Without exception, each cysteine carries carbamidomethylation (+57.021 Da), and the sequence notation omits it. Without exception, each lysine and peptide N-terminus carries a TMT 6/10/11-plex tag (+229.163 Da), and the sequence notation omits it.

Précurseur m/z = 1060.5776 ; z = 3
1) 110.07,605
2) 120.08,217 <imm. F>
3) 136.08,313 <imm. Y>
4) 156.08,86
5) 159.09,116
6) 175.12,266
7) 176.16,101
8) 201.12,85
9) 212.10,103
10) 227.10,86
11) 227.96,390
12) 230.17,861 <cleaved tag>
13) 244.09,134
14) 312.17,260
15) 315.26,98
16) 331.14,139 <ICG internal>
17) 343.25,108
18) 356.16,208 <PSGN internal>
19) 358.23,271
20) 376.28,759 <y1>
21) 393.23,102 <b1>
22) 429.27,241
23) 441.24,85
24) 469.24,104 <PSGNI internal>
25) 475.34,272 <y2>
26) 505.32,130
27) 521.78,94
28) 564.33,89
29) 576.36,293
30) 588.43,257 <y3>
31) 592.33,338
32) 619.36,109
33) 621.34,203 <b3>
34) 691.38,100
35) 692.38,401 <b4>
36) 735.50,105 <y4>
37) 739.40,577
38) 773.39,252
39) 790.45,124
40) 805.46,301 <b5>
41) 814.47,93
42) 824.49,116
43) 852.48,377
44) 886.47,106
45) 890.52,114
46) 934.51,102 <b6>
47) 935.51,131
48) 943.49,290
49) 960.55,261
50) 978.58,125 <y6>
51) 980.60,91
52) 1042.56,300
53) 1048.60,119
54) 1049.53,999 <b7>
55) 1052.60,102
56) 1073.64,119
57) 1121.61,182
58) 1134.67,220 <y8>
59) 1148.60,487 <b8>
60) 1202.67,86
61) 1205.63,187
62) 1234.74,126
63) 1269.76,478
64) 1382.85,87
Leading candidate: YVEAIEDVPSGNICGLVGVDQFLVK
P(correct): 99%
Other possibilities: none found
Modifications: only the fixed ones | Molecular formula: C138[13C]8H233N31[15N]2O43S | Intensity explained: 42% | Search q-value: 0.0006 | Taxon: Drosophila melanogaster | Order taken from the database: V2-E3, P9-V17, G18-V19, D20-Q21

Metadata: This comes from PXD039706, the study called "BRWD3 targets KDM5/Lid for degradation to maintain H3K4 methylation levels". Derived from Drosophila melanogaster. The sample: material: embryos; time: 18-24 h after egg laying; extract: anti-HA immunoprecipitation; mixed conditions: BRWD3-HA IP and Oregon-R control IP, 3 replicates each. Digestion protease: trypsin. The mass spectrometer used was Orbitrap Fusion, with HCD as the fragmentation method.